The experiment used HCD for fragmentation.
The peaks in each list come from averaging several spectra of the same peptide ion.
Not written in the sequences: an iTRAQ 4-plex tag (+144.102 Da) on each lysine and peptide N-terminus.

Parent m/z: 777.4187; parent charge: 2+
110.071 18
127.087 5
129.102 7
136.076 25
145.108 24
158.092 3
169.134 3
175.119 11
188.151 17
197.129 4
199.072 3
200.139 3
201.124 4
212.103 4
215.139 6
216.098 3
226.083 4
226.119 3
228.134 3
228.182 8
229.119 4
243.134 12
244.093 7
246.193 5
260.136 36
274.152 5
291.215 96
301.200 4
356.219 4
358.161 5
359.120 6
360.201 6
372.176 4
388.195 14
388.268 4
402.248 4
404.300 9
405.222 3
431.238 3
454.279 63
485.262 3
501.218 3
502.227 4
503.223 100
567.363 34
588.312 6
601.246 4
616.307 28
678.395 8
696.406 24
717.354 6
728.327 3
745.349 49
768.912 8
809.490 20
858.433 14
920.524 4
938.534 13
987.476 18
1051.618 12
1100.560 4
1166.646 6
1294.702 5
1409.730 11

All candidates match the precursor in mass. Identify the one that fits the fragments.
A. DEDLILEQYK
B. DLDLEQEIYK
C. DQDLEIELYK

The peptide is DQDLEIELYK (C). Counting the matched b and y ions gives 5 for A, 9 for B and 17 for C.

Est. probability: 0.99
Fragment assignments:
136.076: imm Y
145.108: whole tag
201.124: DL-CO internal
215.139: LE-CO internal
216.098: QD-CO internal
229.119: DL internal
243.134: LE internal
244.093: QD internal
260.136: b1+
291.215: y1+
356.219: LEI internal
358.161: DLE internal
360.201: a2+
372.176: EIE internal
388.195: b2+
454.279: y2+
485.262: LEIE internal
503.223: b3+
567.363: y3+
588.312: a4+
616.307: b4+
678.395: y4-H2O+
696.406: y4+
717.354: a5+
728.327: b5-NH3+
745.349: b5+
768.912: prec-NH3++
809.490: y5+
858.433: b6+
920.524: y6-H2O+
938.534: y6+
987.476: b7+
1051.618: y7+
1100.560: b8+
1166.646: y8+
1294.702: y9+